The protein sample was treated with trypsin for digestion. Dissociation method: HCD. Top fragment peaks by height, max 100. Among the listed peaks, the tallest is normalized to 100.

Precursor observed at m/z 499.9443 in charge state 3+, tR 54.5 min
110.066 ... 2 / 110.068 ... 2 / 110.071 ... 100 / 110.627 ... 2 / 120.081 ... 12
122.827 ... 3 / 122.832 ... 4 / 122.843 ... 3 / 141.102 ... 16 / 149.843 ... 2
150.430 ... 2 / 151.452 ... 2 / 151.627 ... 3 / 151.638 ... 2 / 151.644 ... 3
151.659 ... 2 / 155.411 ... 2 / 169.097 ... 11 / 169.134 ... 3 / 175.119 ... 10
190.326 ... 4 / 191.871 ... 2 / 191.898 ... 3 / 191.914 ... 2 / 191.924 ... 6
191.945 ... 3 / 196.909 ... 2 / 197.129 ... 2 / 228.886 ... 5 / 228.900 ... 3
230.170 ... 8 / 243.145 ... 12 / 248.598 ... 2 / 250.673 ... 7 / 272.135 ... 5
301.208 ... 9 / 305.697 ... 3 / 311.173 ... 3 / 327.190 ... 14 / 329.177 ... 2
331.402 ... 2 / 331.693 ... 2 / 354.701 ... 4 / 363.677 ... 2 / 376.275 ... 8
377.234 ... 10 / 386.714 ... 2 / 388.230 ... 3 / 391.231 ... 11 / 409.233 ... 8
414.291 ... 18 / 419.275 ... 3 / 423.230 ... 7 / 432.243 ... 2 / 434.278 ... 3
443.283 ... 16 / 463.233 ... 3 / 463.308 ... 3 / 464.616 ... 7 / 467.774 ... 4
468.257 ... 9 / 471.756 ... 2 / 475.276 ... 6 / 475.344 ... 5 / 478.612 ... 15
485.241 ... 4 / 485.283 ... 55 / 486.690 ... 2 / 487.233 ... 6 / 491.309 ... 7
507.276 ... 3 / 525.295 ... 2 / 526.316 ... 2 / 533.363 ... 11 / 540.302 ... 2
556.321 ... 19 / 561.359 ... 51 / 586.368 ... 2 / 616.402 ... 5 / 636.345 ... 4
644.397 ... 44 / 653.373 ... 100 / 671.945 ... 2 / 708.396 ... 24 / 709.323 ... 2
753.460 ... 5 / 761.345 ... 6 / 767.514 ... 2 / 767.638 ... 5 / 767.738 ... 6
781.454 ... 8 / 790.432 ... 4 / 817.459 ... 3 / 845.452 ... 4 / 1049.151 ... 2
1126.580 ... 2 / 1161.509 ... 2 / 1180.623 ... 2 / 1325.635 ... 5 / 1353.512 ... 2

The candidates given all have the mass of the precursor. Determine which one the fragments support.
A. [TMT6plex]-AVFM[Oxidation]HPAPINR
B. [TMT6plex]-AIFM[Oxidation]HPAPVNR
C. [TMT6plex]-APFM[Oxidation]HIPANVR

[TMT6plex]-AIFM[Oxidation]HPAPVNR, option B. Compare the matched b and y ions: 2 for A, 16 for B and 5 for C.

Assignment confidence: 0.99
Explained peaks:
- 110.071: imm. H
- 120.081: imm. F
- 141.102: PA-CO internal
- 169.097: PA internal
- 169.134: PV-CO internal
- 175.119: y1
- 197.129: PV internal
- 230.170: tag ion
- 243.145: y4++
- 272.135: y2-NH3
- 301.208: b1
- 311.173: PVN internal
- 327.190: y6++
- 388.230: y3
- 414.291: b2
- 423.230: b5++
- 468.257: y4-NH3
- 471.756: b6++
- 478.612: p-CH4SO+++
- 485.283: y4
- 507.276: b7++
- 533.363: a3
- 556.321: y5
- 561.359: b3
- 636.345: y6-NH3
- 644.397: b4-CH4SO
- 653.373: y6
- 708.396: b4
- 781.454: b5-CH4SO
- 790.432: y7
- 817.459: a5
- 845.452: b5